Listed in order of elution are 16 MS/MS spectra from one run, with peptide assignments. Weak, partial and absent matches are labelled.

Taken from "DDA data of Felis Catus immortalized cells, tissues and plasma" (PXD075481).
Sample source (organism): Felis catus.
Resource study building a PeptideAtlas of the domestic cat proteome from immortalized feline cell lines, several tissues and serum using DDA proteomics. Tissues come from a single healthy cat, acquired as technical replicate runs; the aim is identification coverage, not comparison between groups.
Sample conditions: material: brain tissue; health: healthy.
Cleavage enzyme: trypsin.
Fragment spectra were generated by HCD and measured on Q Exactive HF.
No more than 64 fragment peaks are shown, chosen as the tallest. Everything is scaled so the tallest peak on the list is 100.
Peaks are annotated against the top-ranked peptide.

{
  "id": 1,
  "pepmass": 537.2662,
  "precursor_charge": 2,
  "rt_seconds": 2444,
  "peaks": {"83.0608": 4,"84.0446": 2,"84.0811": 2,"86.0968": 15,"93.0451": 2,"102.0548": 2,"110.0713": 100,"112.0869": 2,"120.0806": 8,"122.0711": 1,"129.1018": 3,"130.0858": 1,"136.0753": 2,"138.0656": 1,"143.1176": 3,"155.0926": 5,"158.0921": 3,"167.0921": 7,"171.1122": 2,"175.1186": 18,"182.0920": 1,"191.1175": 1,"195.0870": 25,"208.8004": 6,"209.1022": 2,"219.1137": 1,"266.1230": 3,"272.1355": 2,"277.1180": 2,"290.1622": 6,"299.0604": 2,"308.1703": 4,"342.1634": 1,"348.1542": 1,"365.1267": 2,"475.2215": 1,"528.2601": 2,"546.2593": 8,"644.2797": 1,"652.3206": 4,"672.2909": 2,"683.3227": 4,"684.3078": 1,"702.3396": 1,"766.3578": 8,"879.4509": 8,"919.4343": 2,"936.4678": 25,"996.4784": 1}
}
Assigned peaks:
ion	m/z
y1	175.1186
y5	652.3206
y6	766.3578
y7	879.4509
y8	936.4678
b2	195.0870
b3	308.1703
b6	672.2909
y1-NH3	158.0921
y2-NH3	272.1355
y8-NH3	919.4343
b3-H2O	290.1622
a2	167.0921
parent-H2O^2	528.2601
int(GI-CO)	143.1176
int(GI)	171.1122
int(NCF)	365.1267
imm L/I	86.0968
imm H	110.0713
imm R-NH3	112.0869
imm F	120.0806
Possible peptides:
#1 HGINCFINR, confident
Monoisotopic mass: 1072.5236 Da
From protein: T-complex protein 1 subunit beta (CCT2, A0ABI7WXP9)
Residues: 285-293
Species: Felis catus

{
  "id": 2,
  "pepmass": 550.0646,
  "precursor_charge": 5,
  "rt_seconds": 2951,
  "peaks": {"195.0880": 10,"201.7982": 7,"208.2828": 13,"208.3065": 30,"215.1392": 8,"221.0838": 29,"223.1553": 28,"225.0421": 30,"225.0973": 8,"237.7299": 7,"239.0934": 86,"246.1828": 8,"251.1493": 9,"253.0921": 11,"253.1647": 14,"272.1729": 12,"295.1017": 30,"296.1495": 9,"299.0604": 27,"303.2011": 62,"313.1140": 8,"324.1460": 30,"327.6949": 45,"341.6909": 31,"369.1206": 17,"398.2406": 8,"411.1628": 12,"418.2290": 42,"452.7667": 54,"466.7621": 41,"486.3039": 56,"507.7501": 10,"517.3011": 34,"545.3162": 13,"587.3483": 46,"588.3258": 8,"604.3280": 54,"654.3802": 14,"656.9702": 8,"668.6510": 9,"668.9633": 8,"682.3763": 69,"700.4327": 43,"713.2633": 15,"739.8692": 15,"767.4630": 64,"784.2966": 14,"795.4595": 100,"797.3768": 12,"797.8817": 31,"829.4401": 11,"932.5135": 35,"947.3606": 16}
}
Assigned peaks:
ion	m/z
y2	246.1828
y3	303.2011
y4	418.2290
y5	517.3011
y6	604.3280
y10^2	507.7501
b4	545.3162
b5	682.3763
b5^2	341.6909
b6	795.4595
b6^2	398.2406
b7	932.5135
b7^2	466.7621
b12^2	739.8692
b13^2	797.3768
b17^3	668.6510
b2-NH3	253.1647
a5	654.3802
a6	767.4630
int(HG)	195.0880
int(HL-CO)	223.1553
int(HS)	225.0973
int(HL)	251.1493
int(DH)	253.0921
int(HW-CO)	296.1495
int(HW)	324.1460
int(HGSE)	411.1628
b13^2 isotope	797.8817
Possible peptides:
#1 LRQFHLHWGTSDDHGSEHSVDGVK picked at isotope +2, confident
Monoisotopic mass: 2743.2851 Da
From protein: Carbonic anhydrase (CA3, A0ABI7XYG0)
Residues: 90-113
Species: Felis catus

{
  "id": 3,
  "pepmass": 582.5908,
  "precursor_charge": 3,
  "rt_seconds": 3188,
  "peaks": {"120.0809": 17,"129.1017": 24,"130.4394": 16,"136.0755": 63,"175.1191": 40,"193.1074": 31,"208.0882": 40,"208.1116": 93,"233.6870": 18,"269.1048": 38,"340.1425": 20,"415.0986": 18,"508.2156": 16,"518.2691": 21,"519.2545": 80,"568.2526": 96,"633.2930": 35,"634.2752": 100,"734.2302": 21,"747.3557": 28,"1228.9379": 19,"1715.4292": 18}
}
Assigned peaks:
ion	m/z
y1	175.1191
y4	519.2545
y5	634.2752
y6	747.3557
b2	269.1048
b3	340.1425
b5	568.2526
Possible peptides:
#1 HMALDMGNEIDTQN(+0.98)R, fairly confident
#2 HMALDMGNEIDTQ(+0.98)NR, doubtful
Monoisotopic mass: 1744.7509 Da
From protein: Multifunctional fusion protein (SNAP25, A0ABI7XS75)
Residues: 190-204
Species: Felis catus

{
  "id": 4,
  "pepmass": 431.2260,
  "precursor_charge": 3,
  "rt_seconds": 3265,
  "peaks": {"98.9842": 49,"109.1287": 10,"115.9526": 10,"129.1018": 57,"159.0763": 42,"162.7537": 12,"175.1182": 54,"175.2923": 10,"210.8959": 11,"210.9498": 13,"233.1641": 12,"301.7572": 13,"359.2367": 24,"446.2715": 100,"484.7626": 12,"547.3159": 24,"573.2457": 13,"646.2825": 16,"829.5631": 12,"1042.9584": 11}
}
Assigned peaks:
ion	m/z
y1	175.1182
b2^2	129.1018
Possible peptides:
#1 KKDYHAELMR picked at isotope +1, tentative

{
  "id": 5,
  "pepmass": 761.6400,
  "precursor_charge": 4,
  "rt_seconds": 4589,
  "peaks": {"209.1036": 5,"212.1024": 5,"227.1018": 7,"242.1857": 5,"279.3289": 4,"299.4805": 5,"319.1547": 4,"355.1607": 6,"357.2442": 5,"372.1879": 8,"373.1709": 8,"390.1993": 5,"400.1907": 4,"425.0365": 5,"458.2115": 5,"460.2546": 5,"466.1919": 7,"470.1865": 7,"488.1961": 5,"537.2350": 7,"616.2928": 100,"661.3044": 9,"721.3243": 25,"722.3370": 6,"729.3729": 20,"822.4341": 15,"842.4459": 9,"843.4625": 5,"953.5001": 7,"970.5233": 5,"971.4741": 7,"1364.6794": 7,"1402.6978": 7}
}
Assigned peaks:
ion	m/z
y3	390.1993
y5	616.2928
y6	729.3729
y7	842.4459
y8	970.5233
b7	721.3243
b14	1402.6978
y3-H2O	372.1879
y3-NH3	373.1709
y8-NH3	953.5001
int(HA)	209.1036
int(PE)	227.1018
int(PEQ)	355.1607
int(PEQD)	470.1865
Possible peptides:
#1 SPHAQEAPVSIVGEHTGC(+57.02)TIQLLPEQDK picked at isotope +2, fairly confident
Monoisotopic mass: 3040.4924 Da
From protein: Microtubule associated protein 1A (MAP1A, A0ABI7Z5R3)
Residues: 1306-1333
Species: Felis catus

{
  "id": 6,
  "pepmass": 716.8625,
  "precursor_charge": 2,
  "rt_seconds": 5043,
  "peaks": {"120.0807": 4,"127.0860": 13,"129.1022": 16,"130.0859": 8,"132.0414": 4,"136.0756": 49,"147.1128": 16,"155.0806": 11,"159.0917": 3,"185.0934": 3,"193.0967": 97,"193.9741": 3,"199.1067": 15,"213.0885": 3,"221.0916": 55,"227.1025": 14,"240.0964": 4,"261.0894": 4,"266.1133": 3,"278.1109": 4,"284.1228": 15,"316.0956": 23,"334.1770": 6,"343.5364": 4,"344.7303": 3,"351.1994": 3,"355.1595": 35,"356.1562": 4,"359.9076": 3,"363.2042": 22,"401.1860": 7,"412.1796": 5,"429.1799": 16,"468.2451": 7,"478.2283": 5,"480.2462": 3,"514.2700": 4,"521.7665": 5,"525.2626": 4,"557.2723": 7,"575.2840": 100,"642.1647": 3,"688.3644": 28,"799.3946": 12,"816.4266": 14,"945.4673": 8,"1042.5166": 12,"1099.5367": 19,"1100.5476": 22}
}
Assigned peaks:
ion	m/z
y1	147.1128
y3	363.2042
y4	478.2283
y5	575.2840
y6	688.3644
y7	816.4266
y8	945.4673
y9	1042.5166
y9^2	521.7665
y10	1099.5367
b2	221.0916
b3	334.1770
y1-H2O	129.1022
y1-NH3	130.0859
y5-H2O	557.2723
y7-NH3	799.3946
a2	193.0967
int(GP-CO)	127.0860
int(GP)	155.0806
int(PE-CO)	199.1067
int(PE)	227.1025
int(GPE-H2O)	266.1133
int(GPE)	284.1228
int(PDC)	316.0956
int(PEQ)	355.1595
int(GPEQ)	412.1796
int(LPDC)	429.1799
int(PEQL)	468.2451
imm Y	136.0756
y10 isotope	1100.5476
Possible peptides:
#1 GYLGPEQLPDCLK, confident
Monoisotopic mass: 1431.7068 Da
From protein: Malate dehydrogenase, mitochondrial (MDH2, K0J107)
Residues: 79-91
Species: Felis catus

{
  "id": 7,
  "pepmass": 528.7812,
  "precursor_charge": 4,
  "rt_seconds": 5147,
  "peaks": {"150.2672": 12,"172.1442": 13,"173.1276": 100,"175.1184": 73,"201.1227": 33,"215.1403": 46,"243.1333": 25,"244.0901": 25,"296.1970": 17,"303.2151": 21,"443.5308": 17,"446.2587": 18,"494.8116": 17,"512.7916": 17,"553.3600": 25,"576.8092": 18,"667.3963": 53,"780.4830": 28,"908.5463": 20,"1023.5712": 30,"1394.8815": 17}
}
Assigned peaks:
ion	m/z
y1	175.1184
y2	303.2151
y4	553.3600
y5	667.3963
y6	780.4830
y7	908.5463
y8	1023.5712
y9^2	576.8092
b2	201.1227
y7-NH3^2	446.2587
b3-H2O	296.1970
a2	173.1276
int(TL)	215.1403
int(IE)	243.1333
Possible peptides:
#1 ISIEMNGTLEDQLNHLKR picked at isotope +1, leaning
#2 ISIEMN(+0.98)GTLEDQLNHLKR, doubtful
From protein: Actinin alpha 4 (ACTN4, A0ABI8AA22)
Residues: 788-805
Species: Felis catus

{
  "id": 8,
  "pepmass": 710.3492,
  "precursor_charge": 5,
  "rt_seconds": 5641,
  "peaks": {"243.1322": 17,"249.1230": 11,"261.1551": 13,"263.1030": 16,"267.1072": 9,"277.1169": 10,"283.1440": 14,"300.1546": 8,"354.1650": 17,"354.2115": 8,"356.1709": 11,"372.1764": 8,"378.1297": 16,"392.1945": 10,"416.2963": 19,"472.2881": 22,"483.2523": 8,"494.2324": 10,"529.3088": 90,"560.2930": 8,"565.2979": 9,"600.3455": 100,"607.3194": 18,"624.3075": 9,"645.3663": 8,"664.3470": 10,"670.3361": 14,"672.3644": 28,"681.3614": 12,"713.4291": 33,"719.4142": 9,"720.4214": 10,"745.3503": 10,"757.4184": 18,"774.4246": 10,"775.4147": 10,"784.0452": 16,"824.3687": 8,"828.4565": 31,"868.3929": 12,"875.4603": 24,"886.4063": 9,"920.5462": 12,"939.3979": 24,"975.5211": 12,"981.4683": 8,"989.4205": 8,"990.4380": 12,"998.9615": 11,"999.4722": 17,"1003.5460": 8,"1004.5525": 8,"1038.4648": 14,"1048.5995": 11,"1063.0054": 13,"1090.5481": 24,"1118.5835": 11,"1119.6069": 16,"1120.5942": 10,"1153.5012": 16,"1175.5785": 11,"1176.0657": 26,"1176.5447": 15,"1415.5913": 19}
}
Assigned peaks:
ion	m/z
y2	261.1551
y3	392.1945
y9^2	565.2979
y11^2	672.3644
y13^2	757.4184
b3	356.1709
b6	670.3361
b8	886.4063
y8-NH3^2	483.2523
b8-H2O	868.3929
b9-H2O	981.4683
Possible peptides:
#1 FAHTNVESLVNKYDDN(+0.98)GEGITLFRPSHLMNK, tentative
#2 FAHTNVESLVN(+0.98)KYDDNGEGITLFRPSHLMNK, doubtful
#3 FAHTNVESLVNKYDDNGEGITLFRPSHLMNK picked at isotope +1, doubtful
From protein: Protein disulfide-isomerase (PDIA3, A0ABI8ACP4)
Residues: 184-214
Species: Felis catus

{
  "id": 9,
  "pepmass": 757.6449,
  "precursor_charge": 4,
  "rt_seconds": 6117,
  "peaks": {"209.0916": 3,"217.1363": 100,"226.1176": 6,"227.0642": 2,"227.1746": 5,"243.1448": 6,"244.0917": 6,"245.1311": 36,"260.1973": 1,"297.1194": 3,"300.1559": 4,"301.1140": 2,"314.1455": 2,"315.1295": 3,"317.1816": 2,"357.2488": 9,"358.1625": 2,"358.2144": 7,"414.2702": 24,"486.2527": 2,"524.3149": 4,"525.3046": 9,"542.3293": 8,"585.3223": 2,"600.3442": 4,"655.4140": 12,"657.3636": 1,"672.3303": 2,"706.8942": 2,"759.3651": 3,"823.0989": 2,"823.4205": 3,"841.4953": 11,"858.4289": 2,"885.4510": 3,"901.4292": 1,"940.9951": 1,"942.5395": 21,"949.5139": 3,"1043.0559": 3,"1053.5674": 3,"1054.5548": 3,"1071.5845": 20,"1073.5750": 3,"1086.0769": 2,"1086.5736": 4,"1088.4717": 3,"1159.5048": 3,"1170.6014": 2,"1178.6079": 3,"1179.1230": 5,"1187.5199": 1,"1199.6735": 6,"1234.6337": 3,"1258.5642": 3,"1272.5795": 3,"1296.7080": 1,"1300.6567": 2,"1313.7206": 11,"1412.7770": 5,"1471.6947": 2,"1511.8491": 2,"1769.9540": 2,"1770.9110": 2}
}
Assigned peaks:
ion	m/z
y2	260.1973
y3	357.2488
y4	414.2702
y5	542.3293
y6	655.4140
y7	841.4953
y8	942.5395
y9	1071.5845
y10	1199.6735
y10^2	600.3442
y11	1313.7206
y11^2	657.3636
y12	1412.7770
y12^2	706.8942
y13	1511.8491
y15	1769.9540
y16^2	949.5139
y18^2	1086.0769
y20^2	1178.6079
b2	245.1311
b3	358.2144
b6	672.3303
y5-NH3	525.3046
y9-H2O	1053.5674
y9-NH3	1054.5548
y11-NH3	1296.7080
y16-NH3^2	940.9951
b21-H2O^2	1234.6337
a2	217.1363
int(LL)	227.1746
int(NK)	243.1448
int(DQ)	244.0917
int(LAD)	300.1559
int(DQG)	301.1140
int(QGQ)	314.1455
int(ADQ)	315.1295
int(EEV)	358.1625
int(KEEV)	486.2527
y18^2 isotope	1086.5736
Possible peptides:
#1 MLLADQGQSWKEEVVNKETWLQGPLK, leaning

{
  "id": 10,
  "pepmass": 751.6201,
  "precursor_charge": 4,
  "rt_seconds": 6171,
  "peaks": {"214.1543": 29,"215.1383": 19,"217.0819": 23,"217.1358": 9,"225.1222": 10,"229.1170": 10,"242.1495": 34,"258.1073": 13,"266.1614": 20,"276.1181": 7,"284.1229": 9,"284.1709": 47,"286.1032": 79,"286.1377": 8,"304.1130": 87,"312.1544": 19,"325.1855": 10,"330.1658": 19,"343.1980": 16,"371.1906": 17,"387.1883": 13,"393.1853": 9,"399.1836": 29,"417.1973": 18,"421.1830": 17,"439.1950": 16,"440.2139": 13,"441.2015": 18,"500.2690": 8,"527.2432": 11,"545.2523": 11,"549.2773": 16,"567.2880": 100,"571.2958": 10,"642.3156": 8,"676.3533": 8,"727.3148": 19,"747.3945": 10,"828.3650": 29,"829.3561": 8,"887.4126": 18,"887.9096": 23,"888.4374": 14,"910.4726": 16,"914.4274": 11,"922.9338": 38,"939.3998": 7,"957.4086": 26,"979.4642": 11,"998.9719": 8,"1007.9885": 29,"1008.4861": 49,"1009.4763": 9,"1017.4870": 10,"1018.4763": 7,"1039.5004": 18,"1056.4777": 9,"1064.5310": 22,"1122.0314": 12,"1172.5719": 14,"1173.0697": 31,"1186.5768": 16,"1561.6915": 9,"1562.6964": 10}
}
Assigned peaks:
ion	m/z
y2	284.1709
y5	567.2880
y6	727.3148
y7	828.3650
y8	957.4086
y9	1056.4777
y15^2	887.4126
y16^2	922.9338
y17^2	979.4642
y18^2	1007.9885
y19^2	1064.5310
y20^2	1122.0314
y21^2	1172.5719
b3	304.1130
b4	417.1973
b5	545.2523
y2-H2O	266.1614
y5-H2O	549.2773
y8-H2O	939.3998
y16-NH3^2	914.4274
y18-H2O^2	998.9719
b3-H2O	286.1032
b4-H2O	399.1836
b5-H2O	527.2432
a3	276.1181
int(LQ-CO)	214.1543
int(TL)	215.1383
int(DT)	217.0819
int(DL)	229.1170
int(LQ)	242.1495
int(PGE)	284.1229
int(DLG)	286.1377
int(DTL-H2O)	312.1544
int(TLQ-H2O)	325.1855
int(DTL)	330.1658
int(TLQ)	343.1980
int(TDLG)	387.1883
int(PGEH)	421.1830
y15^2 isotope	887.9096
y18^2 isotope	1008.4861
y21^2 isotope	1173.0697
Possible peptides:
#1 SDTLQITDLGIAGVREEFVETC(+57.02)PGEHK picked at isotope +2, confident
Monoisotopic mass: 3000.4499 Da
From protein: Microtubule-associated protein (MAP2, A0ABI7YUH5)
Residues: 1426-1452
Species: Felis catus

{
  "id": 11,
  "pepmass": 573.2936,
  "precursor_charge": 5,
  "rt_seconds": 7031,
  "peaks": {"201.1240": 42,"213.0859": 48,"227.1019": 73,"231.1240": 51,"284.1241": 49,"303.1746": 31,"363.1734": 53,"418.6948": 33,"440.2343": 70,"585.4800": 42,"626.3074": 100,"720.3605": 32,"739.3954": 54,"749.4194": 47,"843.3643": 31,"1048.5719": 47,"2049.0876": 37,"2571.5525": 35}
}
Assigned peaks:
ion	m/z
y3	303.1746
y4	440.2343
y5	626.3074
y6	739.3954
b6	720.3605
b2-NH3	227.1019
b3-H2O	363.1734
Possible peptides:
#1 DKHPELPLAVYHVSGEFAMLWHGAR picked at isotope +2, tentative

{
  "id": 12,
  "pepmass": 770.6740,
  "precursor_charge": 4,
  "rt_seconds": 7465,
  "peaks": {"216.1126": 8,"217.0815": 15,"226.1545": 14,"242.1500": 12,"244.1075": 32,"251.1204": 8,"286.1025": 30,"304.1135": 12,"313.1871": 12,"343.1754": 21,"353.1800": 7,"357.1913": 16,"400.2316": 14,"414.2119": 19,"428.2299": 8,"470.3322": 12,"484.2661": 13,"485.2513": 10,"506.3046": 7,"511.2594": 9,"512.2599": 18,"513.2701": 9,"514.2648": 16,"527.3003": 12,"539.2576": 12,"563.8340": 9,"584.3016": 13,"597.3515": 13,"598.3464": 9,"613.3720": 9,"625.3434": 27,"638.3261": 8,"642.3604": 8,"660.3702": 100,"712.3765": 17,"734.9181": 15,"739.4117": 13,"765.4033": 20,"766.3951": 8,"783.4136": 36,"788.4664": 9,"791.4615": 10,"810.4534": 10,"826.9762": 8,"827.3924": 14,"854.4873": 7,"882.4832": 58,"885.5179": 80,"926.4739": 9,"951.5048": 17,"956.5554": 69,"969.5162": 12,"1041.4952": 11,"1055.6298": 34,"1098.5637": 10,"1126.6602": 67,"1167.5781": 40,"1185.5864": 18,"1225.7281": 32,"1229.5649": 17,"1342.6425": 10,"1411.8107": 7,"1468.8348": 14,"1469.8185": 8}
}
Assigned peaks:
ion	m/z
y6	660.3702
y7	788.4664
y8	885.5179
y9	956.5554
y10	1055.6298
y11	1126.6602
y11^2	563.8340
y12	1225.7281
y12^2	613.3720
y13	1411.8107
y14	1468.8348
y14^2	734.9181
y15^2	791.4615
y16^2	826.9762
b4	512.2599
b5	625.3434
b6	712.3765
b7	783.4136
b8	882.4832
b9	969.5162
b10	1098.5637
b11	1185.5864
b3-H2O	357.1913
b7-H2O	765.4033
b7-NH3	766.3951
b9-H2O	951.5048
b11-H2O	1167.5781
a4	484.2661
a5	597.3515
a8	854.4873
int(GW-CO)	216.1126
int(SE)	217.0815
int(PK)	226.1545
int(IQ)	242.1500
int(GW)	244.1075
int(SES-H2O)	286.1025
int(SES)	304.1135
int(IQA)	313.1871
int(GWV)	343.1754
int(GWVA)	414.2119
int(ALGW)	428.2299
int(PGPYV)	514.2648
Possible peptides:
#1 LFNHLSAVSESIQALGWVAVAPKPGPYVK picked at isotope +1, fairly confident
#2 LFNHLSAVSESIQ(+0.98)ALGWVAVAPKPGPYVK, doubtful
Monoisotopic mass: 3077.6702 Da
From protein: Adenylyl cyclase-associated protein (CAP1, A0ABI8AJ08)
Residues: 131-159
Species: Felis catus

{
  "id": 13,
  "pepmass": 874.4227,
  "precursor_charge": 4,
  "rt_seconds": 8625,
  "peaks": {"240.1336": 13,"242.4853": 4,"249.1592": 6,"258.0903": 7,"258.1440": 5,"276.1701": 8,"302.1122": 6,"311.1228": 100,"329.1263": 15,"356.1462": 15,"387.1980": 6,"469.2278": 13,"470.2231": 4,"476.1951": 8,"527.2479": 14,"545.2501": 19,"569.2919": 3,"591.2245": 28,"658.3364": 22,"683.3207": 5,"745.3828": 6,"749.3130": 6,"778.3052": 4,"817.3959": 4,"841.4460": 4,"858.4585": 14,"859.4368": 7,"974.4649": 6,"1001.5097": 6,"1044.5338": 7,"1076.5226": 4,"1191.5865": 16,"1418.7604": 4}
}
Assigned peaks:
ion	m/z
y2	311.1228
b5	545.2501
b6	658.3364
b7	745.3828
b8	858.4585
b9	1044.5338
b10	1191.5865
b17^2	1001.5097
b5-H2O	527.2479
b8-NH3	841.4460
int(EK-H2O)	240.1336
int(PC(+57.02))	258.0903
int(EK)	258.1440
int(FK)	276.1701
int(DW)	302.1122
int(PC(+57.02)A)	329.1263
int(PEE)	356.1462
int(PEEL)	469.2278
int(PC(+57.02)AF)	476.1951
int(PC(+57.02)AFD)	591.2245
int(PEELVD)	683.3207
Possible peptides:
#1 SAEKEISLWFKPEELVDYKPC(+57.02)AFDWIYE picked at isotope +2, fairly confident
Monoisotopic mass: 3491.6635 Da
From protein: Nucleoside diphosphate kinase (NME2, A0ABI7Y4P9)
Residues: 125-152
Species: Felis catus

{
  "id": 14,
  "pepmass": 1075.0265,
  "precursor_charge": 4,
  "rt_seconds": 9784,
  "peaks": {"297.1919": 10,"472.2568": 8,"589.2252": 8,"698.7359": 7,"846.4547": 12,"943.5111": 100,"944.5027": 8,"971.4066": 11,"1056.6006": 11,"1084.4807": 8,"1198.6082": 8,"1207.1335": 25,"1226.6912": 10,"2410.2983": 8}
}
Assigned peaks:
ion	m/z
y7	846.4547
y8	943.5111
y8^2	472.2568
y9	1056.6006
y11	1226.6912
Possible peptides:
#1 FSAGDLLQIVNQDDANWWQAC(+57.02)HVEGGSAGLIPSQLLEEK picked at isotope +1, tentative
#2 FSAGDLLQIVNQDDAN(+0.98)WWQAC(+57.02)HVEGGSAGLIPSQLLEEK, doubtful
#3 FSAGDLLQIVN(+0.98)QDDANWWQAC(+57.02)HVEGGSAGLIPSQLLEEK, doubtful

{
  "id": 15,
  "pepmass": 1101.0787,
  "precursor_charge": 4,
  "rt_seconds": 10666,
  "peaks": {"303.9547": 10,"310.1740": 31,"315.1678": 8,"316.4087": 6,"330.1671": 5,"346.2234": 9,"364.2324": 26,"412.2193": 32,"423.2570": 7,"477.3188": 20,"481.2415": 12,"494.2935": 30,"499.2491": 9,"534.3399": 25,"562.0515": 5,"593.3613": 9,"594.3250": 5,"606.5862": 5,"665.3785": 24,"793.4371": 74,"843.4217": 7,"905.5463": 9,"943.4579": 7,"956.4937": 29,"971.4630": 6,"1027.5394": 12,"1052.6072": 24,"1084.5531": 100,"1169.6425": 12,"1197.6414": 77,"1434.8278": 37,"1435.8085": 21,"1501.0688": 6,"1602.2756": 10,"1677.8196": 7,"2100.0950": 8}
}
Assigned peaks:
ion	m/z
y2	310.1740
y3	423.2570
y4	494.2935
y5	593.3613
y8	905.5463
y9	1052.6072
y12	1434.8278
b3	364.2324
b4	477.3188
b5	534.3399
b6	665.3785
b7	793.4371
b8	956.4937
b9	1027.5394
b10	1084.5531
b11	1197.6414
b3-H2O	346.2234
a11	1169.6425
int(SIN)	315.1678
int(SLE)	330.1671
int(PSIN)	412.2193
int(PSINS)	499.2491
Possible peptides:
#1 HLIIGMQYAGLPSINSLESIYNFC(+57.02)DKPWVFAQLVAIYK picked at isotope +2, leaning
#2 HLIIGMQYAGLPSIN(+0.98)SLESIYNFC(+57.02)DKPWVFAQLVAIYK picked at isotope +1, doubtful
#3 HLIIGMQYAGLPSINSLESIYN(+0.98)FC(+57.02)DKPWVFAQLVAIYK picked at isotope +1, doubtful
From protein: Synapsin II (SYN2, A0ABI7WQI1)
Residues: 205-242
Species: Felis catus

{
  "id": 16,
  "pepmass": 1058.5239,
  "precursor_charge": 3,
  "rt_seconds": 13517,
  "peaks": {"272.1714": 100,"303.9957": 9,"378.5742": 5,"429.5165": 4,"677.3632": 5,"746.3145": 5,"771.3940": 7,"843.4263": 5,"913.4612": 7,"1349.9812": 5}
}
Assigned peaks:
ion	m/z
y2	272.1714
y7	771.3940
y9	913.4612
Possible peptides:
#1 DSEPDLAQLLVDQIYENAMIAAGLVDDPR picked at isotope +2, tentative
#2 DSEPDLAQLLVDQIYEN(+0.98)AMIAAGLVDDPR picked at isotope +1, doubtful